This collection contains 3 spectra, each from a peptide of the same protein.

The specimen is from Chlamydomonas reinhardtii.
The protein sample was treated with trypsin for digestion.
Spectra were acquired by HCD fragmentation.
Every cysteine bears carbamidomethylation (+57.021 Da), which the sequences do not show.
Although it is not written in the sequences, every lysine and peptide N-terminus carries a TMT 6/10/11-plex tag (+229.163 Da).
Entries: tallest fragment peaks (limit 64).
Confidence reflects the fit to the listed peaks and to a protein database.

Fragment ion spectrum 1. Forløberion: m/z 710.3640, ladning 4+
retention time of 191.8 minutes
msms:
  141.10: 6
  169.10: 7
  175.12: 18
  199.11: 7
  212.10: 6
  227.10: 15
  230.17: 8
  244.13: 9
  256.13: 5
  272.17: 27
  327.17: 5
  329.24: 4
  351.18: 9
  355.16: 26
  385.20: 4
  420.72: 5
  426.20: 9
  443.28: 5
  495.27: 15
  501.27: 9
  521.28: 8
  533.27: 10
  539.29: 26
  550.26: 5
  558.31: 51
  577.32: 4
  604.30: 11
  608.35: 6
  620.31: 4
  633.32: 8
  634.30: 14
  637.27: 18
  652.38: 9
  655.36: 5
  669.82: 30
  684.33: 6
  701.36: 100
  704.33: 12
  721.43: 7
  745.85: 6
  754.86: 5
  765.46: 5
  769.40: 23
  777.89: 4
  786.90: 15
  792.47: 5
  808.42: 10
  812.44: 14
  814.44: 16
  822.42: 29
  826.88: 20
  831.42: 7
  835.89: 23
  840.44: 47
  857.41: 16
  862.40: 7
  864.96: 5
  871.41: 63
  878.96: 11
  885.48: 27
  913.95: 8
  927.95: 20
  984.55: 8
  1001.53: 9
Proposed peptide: FAEAQRS[+79.9663]PAASTSGALVALPASAAER, 0.99
Fragment ions:
| m/z | ion |
|---|---|
| 141.10 | int PA-CO |
| 169.10 | int PA |
| 175.12 | y1 |
| 230.17 | whole tag |
| 256.13 | int PAS |
| 327.17 | int PAAS |
| 351.18 | y7++ |
| 501.27 | b7-H3PO4++ |
| 533.27 | y5 |
| 550.26 | b7++ |
| 577.32 | b3 |
| 604.30 | y6 |
| 634.30 | b9++ |
| 669.82 | b10++ |
| 684.33 | y7-NH3 |
| 701.36 | y7 |
| 704.33 | b11-H2O++ |
| 754.86 | b12-H2O++ |
| 786.90 | b14-H3PO4++ |
| 814.44 | y8 |
| 822.42 | b15-H3PO4++ |
| 826.88 | b14-H2O++ |
| 835.89 | b14++ |
| 862.40 | b15-H2O++ |
| 871.41 | b15++ |
| 878.96 | b16-H3PO4++ |
| 885.48 | y9 |
| 927.95 | b16++ |
| 984.55 | y10 |
| 1001.53 | b7-H3PO4 |

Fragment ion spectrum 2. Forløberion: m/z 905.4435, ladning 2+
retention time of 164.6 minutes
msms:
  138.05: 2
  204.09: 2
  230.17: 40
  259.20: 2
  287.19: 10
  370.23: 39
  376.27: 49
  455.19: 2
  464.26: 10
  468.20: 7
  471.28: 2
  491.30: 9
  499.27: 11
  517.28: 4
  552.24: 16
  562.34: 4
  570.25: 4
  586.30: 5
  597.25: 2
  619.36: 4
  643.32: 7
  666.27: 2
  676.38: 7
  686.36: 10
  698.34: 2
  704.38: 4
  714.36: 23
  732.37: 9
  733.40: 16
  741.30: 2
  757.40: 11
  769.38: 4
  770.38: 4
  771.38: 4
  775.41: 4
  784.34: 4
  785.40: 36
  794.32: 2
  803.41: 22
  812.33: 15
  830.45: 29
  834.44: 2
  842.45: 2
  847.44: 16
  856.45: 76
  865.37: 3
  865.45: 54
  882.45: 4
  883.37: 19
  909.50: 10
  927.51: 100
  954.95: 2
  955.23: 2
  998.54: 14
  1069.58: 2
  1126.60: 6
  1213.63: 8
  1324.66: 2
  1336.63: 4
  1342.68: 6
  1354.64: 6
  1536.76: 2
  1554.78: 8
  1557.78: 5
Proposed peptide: GT[+79.9663]ESGAAPPGGGADK, 0.99
Fragment ions:
| m/z | ion |
|---|---|
| 230.17 | whole tag |
| 259.20 | a1 |
| 287.19 | b1 |
| 370.23 | b2-H3PO4 |
| 376.27 | y1 |
| 455.19 | int PGGGAD |
| 464.26 | y8++ |
| 468.20 | b2 |
| 491.30 | y2 |
| 499.27 | b3-H3PO4 |
| 562.34 | y3 |
| 586.30 | b4-H3PO4 |
| 597.25 | b3 |
| 619.36 | y4 |
| 643.32 | b5-H3PO4 |
| 666.27 | b4-H2O |
| 676.38 | y5 |
| 714.36 | b6-H3PO4 |
| 733.40 | y6 |
| 741.30 | b5 |
| 784.34 | a6 |
| 785.40 | b7-H3PO4 |
| 794.32 | b6-H2O |
| 812.33 | b6 |
| 830.45 | y7 |
| 856.45 | prec-H3PO4++ |
| 865.37 | b7-H2O |
| 882.45 | b8-H3PO4 |
| 883.37 | b7 |
| 909.50 | y8-H2O |
| 927.51 | y8 |
| 998.54 | y9 |
| 1069.58 | y10 |
| 1126.60 | y11 |
| 1213.63 | y12 |
| 1324.66 | y13-H2O |
| 1336.63 | b14-H3PO4 |
| 1342.68 | y13 |

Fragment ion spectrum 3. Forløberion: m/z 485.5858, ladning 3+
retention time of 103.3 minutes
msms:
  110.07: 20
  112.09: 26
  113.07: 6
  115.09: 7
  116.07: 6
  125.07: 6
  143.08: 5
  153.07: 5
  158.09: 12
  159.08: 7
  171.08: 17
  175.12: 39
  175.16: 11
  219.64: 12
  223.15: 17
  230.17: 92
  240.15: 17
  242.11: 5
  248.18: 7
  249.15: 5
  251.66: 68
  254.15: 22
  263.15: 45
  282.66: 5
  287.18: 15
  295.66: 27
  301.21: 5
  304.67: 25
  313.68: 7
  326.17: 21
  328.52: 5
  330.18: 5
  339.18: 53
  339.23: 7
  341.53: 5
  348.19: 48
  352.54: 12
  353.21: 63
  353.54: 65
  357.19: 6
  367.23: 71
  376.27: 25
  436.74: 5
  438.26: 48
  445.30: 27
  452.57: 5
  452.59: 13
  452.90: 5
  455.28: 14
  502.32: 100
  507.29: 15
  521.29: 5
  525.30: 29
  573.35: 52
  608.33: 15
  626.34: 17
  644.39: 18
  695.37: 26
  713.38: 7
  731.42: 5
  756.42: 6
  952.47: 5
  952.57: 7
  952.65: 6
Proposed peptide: HASTSAAGS[+79.9663]K, 0.99
Fragment ions:
| m/z | ion |
|---|---|
| 110.07 | Imm-H |
| 115.09 | int AA-CO |
| 143.08 | int AA |
| 159.08 | int AS |
| 219.64 | b2++ |
| 223.15 | y2-H3PO4++ |
| 230.17 | whole tag |
| 251.66 | y3-H3PO4++ |
| 254.15 | b3-H2O++ |
| 263.15 | b3++ |
| 287.18 | y4-H3PO4++ |
| 304.67 | b4-H2O++ |
| 313.68 | b4++ |
| 339.23 | a1 |
| 348.19 | b5-H2O++ |
| 357.19 | b5++ |
| 367.23 | b1 |
| 376.27 | y1 |
| 438.26 | b2 |
| 445.30 | y2-H3PO4 |
| 502.32 | y3-H3PO4 |
| 507.29 | b3-H2O |
| 525.30 | b3 |
| 573.35 | y4-H3PO4 |
| 608.33 | b4-H2O |
| 626.34 | b4 |
| 644.39 | y5-H3PO4 |
| 695.37 | b5-H2O |
| 713.38 | b5 |
| 731.42 | y6-H3PO4 |

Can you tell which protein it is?
Deleted in lung and esophageal cancer protein 1 Ig-like domain-containing protein (CHLRE_06g296850v5, A0A2K3DQM4).